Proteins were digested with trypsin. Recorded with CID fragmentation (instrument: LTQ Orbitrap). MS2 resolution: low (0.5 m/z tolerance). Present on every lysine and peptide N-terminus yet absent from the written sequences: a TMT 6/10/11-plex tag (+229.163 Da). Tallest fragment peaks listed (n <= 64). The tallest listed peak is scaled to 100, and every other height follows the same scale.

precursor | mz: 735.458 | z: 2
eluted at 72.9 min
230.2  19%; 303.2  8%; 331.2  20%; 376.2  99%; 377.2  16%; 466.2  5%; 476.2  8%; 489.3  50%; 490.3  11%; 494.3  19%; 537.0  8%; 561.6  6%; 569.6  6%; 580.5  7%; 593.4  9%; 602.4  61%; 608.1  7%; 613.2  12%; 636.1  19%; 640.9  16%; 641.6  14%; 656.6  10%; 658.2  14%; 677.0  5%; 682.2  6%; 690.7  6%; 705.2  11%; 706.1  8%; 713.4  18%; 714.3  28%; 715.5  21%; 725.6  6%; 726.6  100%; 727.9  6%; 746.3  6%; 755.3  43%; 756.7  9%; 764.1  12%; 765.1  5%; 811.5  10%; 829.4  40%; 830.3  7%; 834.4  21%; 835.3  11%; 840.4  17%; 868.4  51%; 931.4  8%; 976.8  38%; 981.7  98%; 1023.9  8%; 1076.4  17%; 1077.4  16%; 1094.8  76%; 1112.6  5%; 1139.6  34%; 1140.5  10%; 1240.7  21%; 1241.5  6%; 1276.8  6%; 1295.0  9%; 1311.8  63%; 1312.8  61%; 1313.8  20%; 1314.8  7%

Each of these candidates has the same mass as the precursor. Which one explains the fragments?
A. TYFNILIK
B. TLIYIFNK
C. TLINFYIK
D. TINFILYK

Candidate A, TYFNILIK. Tally of matched b and y ions: 14 for A, 5 for B, 6 for C and 7 for D.

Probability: 99%
Peaks accounted for: 376.2 (y1); 489.3 (y2); 602.4 (y3); 715.5 (y4); 829.4 (y5); 976.8 (y6); 1139.6 (y7); 331.2 (b1); 494.3 (b2); 755.3 (b4); 868.4 (b5); 981.7 (b6); 476.2 (b2-18); 303.2 (a1); 466.2 (a2); 613.2 (a3); 840.4 (a5); 726.6 (precursor-18^2+); 377.2 (y1 isotope); 490.3 (y2 isotope); 830.3 (y5 isotope); 1140.5 (y7 isotope)